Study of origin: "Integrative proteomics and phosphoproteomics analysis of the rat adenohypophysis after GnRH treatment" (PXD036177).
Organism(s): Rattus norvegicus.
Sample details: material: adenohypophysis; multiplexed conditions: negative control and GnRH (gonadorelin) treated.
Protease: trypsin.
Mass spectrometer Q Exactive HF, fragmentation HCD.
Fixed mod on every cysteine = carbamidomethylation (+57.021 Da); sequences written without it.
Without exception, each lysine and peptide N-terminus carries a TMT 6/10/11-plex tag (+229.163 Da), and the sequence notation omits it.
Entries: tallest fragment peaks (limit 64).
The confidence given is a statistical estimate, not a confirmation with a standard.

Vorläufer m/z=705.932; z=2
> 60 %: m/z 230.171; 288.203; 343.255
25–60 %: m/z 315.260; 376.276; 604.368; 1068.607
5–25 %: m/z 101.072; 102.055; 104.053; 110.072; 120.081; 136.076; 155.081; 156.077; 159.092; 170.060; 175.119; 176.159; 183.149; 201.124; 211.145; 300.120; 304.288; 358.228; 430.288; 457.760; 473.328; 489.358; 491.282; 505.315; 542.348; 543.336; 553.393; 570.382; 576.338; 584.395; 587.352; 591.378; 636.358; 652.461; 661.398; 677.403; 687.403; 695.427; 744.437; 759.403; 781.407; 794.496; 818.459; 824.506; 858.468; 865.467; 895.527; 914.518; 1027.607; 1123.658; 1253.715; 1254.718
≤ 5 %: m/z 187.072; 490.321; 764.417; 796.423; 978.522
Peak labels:
175.12 → y_1 +R
288.20 → y_2 +L
587.35 → y_5 +AID
759.40 → y_7 +GD
858.47 → y_8 +V
1068.61 → y_10 +PL
343.26 → b_1 +L
553.39 → b_3 +PL
652.46 → b_4 +V
824.51 → b_6 +GD
1123.66 → b_9 +AID
315.26 → a_1
230.17 → intact tag
Best candidate: LPLVGDAIDLR
Confidence: 99%
Modifications: only the fixed ones
Molecular formula: C61[13C]4H112N15[15N]O18
Source protein: Piccolo (presynaptic cytomatrix protein) (Pclo, F1M7V4)
Location: 2665-2675
Protein's organism: Rattus norvegicus